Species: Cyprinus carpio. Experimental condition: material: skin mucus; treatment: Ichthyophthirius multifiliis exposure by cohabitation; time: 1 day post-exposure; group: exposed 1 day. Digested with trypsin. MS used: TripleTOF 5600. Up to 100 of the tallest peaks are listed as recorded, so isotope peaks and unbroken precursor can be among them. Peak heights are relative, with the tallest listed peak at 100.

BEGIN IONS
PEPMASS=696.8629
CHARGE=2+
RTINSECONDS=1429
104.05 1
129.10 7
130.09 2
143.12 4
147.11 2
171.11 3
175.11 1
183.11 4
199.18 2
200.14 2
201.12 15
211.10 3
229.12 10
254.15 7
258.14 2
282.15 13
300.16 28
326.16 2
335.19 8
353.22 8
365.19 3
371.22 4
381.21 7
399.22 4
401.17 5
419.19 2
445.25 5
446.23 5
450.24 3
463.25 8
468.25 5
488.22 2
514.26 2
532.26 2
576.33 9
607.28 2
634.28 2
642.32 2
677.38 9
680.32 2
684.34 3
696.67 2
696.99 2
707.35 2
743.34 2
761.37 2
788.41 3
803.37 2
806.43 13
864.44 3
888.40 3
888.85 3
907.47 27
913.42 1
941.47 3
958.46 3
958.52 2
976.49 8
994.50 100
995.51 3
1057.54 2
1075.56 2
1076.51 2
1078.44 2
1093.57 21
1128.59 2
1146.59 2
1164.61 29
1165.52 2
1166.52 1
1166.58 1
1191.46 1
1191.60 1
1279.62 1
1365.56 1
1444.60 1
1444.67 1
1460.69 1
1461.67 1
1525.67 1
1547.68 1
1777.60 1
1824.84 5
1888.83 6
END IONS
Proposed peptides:
1. EVAVSTETLQTSK (very high)
Modifications: none
Chemical formula: C58H101N15O24
Calculated monoisotopic mass: 1391.7144 Da
Cleavages seen: 10 of 12
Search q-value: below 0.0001
Order taken from the database: E1-V2, T11-S12
Fragment ions:
ion	m/z
y1-H2O	129.10
int VA-CO	143.12
y1	147.11
int VA	171.11
a2	201.12
b2-H2O	211.10
b2	229.12
int AVS	258.14
b3-H2O	282.15
b3	300.16
y3	335.19
b4-H2O	381.21
b4	399.22
y4-H2O	445.25
y4-NH3	446.23
y4	463.25
b5-H2O	468.25
y5	576.33
y6	677.38
y7-H2O	788.41
y7	806.43
y8	907.47
y9-H2O	976.49
y9	994.50
y9 iso1	995.51
y10-H2O	1075.56
y10	1093.57
y11-H2O	1146.59
y11	1164.61